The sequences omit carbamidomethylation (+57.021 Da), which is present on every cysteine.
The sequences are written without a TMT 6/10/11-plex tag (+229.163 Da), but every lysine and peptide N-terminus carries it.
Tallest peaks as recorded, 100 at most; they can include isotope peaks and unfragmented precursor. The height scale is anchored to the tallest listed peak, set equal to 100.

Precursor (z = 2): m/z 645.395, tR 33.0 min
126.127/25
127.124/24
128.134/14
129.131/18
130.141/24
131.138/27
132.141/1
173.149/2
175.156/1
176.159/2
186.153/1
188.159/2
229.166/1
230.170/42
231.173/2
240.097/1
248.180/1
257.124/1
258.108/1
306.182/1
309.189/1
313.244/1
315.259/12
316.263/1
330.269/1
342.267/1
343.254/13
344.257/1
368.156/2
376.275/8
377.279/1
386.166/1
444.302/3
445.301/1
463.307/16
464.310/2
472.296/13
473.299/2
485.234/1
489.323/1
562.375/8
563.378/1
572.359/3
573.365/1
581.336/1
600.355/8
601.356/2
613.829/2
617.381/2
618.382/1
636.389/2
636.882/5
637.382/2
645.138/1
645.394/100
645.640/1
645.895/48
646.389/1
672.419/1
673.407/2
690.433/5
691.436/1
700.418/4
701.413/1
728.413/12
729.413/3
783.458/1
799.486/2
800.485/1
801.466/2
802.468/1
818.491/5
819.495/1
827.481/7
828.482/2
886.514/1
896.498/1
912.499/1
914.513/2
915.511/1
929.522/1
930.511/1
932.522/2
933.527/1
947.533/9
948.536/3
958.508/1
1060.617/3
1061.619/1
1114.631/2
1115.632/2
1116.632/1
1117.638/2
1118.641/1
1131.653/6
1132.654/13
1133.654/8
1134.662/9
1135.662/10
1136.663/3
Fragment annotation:
- 645.394: parent++
- 645.895: parent++ iso1
- 230.170: tag ion
- 131.138: tag reporter
- 126.127: tag reporter
- 127.124: tag reporter
- 130.141: tag reporter
- 129.131: tag reporter
- 463.307: y2
- 128.134: tag reporter
- 472.296: b2
- 343.254: b1
- 728.413: b4
- 315.259: a1
- 947.533: y6
- 562.375: y3
- 376.275: y1
- 600.355: b3
- 827.481: b5
- 636.882: parent-NH3++
- 818.491: y5
- 690.433: y4
- 700.418: a4
- 444.302: a2
- 948.536: y6 iso1
- 572.359: a3
- 729.413: b4 iso1
- 637.382: parent-NH3++ iso1
- 636.389: parent-H2O++
- 914.513: b6
- 231.173: tag ion iso1
- 801.466: y5-NH3
- 828.482: b5 iso1
- 673.407: y4-NH3
- 473.299: b2 iso1
- 464.310: y2 iso1
- 601.356: b3 iso1
- 799.486: a5
- 368.156: int EQQ-H2O
- 819.495: y5 iso1
- 563.378: y3 iso1
- 800.485: a5 iso1
- 240.097: int EQ-H2O
- 929.522: y6-H2O
- 344.257: b1 iso1
- 915.511: b6 iso1
- 930.511: y6-NH3
- 258.108: int EQ
- 386.166: int EQQ
- 445.301: a2 iso1
- 691.436: y4 iso1
- 257.124: int QQ
- 316.263: a1 iso1
- 377.279: y1 iso1
- 132.141: tag reporter iso1
- 672.419: y4-H2O
- 886.514: a6
- 573.365: a3 iso1
- 802.468: y5-NH3 iso1
- 485.234: int EQQV
- 896.498: b6-H2O
Matches:
#1 IEQQVSK (99%)
Modifications: only the fixed ones
Molecular formula: C51[13C]8H102N12[15N]2O17
Theoretical neutral mass: 1288.7756 Da
Bond coverage: 6 of 6
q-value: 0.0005
Taxon: Mus musculus

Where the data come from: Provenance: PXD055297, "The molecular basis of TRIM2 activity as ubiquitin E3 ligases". Species listed for the study: Homo sapiens and Mus musculus. The sample: method: TMT isobaric labelling, high pH reversed-phase fractionation, nanoLC-MS/MS DDA; fraction: fraction 11. Proteins were proteolysed with trypsin. For these spectra the fragmentation method was HCD.